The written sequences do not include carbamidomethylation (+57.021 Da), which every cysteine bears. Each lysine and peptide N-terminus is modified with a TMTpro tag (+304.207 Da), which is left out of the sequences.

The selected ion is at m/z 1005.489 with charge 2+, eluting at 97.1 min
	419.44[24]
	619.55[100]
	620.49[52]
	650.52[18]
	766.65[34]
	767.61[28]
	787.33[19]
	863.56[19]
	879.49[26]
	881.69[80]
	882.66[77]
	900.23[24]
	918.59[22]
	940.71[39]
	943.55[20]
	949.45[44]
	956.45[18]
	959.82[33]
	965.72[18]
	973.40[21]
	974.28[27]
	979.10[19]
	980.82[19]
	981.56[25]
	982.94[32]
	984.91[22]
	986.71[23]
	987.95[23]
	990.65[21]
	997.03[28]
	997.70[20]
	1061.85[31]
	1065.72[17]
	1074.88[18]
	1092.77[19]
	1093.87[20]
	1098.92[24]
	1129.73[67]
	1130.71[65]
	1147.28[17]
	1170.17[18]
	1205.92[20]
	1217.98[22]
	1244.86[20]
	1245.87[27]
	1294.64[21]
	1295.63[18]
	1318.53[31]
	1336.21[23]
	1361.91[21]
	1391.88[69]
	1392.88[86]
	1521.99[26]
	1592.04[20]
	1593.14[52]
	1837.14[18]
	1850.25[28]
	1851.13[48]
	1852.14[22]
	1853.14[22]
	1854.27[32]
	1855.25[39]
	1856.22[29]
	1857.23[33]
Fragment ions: [(419.44, "b1"), (619.55, "y5"), (620.49, "y5 isotope"), (650.52, "b3"), (766.65, "a5"), (863.56, "y7-H2O"), (881.69, "y7"), (1129.73, "b8"), (1391.88, "b10"), (1592.04, "y14")]
Peptide call: NACGSGYDFDVFVVR
Match probability: 90%
Alternative assignments: none in contention
Mods: only the fixed ones
Formula: C83[13C]7H133N21[15N]2O27S
Monoisotopic mass: 2008.9638 Da
Share of listed intensity explained: 24%
Bonds covered: 4 of 14
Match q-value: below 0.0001
Protein: NADH dehydrogenase [ubiquinone] flavoprotein 1, mitochondrial (NDUFV1, P49821)
Residues: 185-199
Species: Homo sapiens
Order not fixed by the main ion series: A2-C3, G4-D8, F9-D10, V11-R15

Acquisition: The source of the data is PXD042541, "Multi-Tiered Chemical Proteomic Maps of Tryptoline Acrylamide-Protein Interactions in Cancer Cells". Organism(s): Homo sapiens. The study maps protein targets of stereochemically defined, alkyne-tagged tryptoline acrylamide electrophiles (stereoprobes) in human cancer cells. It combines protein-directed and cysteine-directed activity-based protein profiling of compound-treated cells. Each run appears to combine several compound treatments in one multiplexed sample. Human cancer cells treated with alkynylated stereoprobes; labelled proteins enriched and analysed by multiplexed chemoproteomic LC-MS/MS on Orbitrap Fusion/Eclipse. The sample: strain: Ramos; material: cells. Enzyme: trypsin. MS/MS fragmentation: CID. MS2 resolution: low (0.5 m/z tolerance).